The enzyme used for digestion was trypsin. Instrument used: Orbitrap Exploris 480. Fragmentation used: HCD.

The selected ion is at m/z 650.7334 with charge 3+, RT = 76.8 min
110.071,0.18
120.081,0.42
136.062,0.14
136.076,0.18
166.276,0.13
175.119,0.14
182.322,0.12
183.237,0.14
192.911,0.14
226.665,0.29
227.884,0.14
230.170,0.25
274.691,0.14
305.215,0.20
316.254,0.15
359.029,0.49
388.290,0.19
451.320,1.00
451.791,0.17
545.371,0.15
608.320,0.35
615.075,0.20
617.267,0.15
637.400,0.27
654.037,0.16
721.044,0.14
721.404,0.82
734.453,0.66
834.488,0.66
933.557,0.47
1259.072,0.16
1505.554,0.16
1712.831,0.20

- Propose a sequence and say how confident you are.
  (tmtpro)-TSDLIVLGLPWK(tmtpro) [almost certain]

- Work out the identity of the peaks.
  y1 (451.320) | b4 (721.404) | y3 (734.453) | b5 (834.488) | b6 (933.557) | b3 (608.320) | y2 (637.400) | whole tag (305.215)

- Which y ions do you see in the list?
  y1, y2 and y3.